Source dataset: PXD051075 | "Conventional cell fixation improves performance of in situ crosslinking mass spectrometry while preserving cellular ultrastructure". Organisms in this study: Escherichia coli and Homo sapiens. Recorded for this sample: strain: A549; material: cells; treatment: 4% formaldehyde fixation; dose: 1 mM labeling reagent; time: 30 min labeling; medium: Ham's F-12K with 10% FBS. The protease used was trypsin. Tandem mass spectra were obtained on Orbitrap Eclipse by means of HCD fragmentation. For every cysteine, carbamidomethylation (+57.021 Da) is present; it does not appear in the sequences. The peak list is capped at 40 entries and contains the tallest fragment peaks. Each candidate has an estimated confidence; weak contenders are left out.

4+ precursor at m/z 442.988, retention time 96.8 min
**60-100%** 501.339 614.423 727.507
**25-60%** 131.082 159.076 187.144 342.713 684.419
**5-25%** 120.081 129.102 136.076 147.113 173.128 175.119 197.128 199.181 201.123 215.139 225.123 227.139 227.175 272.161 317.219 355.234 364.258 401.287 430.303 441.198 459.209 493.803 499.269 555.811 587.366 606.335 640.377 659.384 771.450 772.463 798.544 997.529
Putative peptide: ELDTVTLEDIKEHVK, probability 90%
Protein: 26S proteasome non-ATPase regulatory subunit 3 (PSMD3, O43242)
Protein positions: 66-80
Species: Homo sapiens
Precursor neutral mass: 1767.923 Da
Order taken from the database: E1-T4, E8-I10, K11-V14
Matched peaks:
129.102,y(1)-H2O
147.113,y(1)
215.139,a(2)
225.123,b(2)-H2O
441.198,b(4)-H2O
459.209,b(4)
499.269,y(8)++
555.811,y(9)++
606.335,y(10)++
640.377,y(5)
997.529,y(8)
Probable co-eluting peptide: SALLALGLK, 2+, precursor 443.29. Ions: b(2) 159.076, b(3) 272.161, y(3) 317.219, y(4) 430.303, y(5) 501.339, y(6) 614.423, y(7) 727.507, y(8) 798.544